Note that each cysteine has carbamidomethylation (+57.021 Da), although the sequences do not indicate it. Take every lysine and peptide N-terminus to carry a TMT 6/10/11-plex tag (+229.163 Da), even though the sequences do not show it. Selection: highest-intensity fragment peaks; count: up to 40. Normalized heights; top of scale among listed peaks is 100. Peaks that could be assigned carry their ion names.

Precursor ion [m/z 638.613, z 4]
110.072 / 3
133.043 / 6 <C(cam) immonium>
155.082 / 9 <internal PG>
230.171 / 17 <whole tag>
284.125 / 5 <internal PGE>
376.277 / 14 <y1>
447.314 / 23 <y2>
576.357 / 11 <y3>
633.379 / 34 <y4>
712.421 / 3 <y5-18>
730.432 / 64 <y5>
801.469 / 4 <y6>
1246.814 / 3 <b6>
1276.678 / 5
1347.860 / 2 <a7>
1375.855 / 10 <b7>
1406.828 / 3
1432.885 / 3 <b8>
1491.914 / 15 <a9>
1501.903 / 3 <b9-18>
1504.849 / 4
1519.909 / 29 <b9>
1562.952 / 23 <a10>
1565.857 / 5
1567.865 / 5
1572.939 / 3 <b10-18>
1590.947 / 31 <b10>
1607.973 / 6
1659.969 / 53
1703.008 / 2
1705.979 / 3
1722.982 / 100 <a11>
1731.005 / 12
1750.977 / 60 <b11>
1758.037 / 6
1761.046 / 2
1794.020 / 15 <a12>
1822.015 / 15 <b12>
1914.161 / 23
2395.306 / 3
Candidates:
1) SSKKGAEGSACAPGEAK | 99%
Share of listed intensity explained: 79%
Backbone bonds with an ion: 11 of 16
Species: Homo sapiens
Precursor neutral mass: 2550.423 Da
Order taken from the database: S1-A6

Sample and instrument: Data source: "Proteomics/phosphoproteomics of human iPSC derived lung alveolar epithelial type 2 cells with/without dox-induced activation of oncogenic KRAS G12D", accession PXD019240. The sample originates from Homo sapiens. Sample conditions: strain: iPSC line with NKX2-1 GFP and SFTPC tdTomato reporters; material: iPSC-derived alveolar epithelial type 2 cells; genotype: doxycycline-inducible KRAS G12D in AAVS1; extract: whole proteome; tmt mix: doxycycline vs vehicle. Cleaved with trypsin. What were the spectra measured on? Q Exactive HF-X. The software merged each recognised isotope cluster into one peak at charge 1.